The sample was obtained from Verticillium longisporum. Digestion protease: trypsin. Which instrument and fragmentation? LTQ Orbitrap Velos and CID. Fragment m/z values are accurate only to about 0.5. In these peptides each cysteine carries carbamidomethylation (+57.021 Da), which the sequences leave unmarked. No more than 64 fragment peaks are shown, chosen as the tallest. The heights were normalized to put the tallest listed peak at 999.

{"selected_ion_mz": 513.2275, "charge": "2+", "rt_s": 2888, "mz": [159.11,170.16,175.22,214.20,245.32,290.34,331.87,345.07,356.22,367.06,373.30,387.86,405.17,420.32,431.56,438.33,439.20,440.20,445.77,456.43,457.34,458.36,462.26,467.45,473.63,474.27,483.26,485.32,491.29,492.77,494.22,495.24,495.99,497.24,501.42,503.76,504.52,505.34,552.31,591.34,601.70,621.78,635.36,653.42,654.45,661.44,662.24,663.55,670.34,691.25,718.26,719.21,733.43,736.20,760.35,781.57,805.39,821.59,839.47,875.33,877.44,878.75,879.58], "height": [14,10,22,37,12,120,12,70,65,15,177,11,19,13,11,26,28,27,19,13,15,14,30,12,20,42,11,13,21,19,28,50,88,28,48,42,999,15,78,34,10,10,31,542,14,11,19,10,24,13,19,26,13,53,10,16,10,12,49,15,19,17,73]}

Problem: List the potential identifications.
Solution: {"WWTFDDR": "99%"}

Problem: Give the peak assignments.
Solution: y1 175.22, y2 290.34, y4 552.31, y5 653.42, y6 839.47, b2 373.30, b3 474.27, y5-H2O 635.36, b2-NH3 356.22, prec-H2O(2+) 504.52, y5 13C 654.45

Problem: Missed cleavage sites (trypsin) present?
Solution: No site was missed.

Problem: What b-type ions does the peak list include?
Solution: b2 and b3.

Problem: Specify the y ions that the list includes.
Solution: y1, y2, y4, y5 and y6.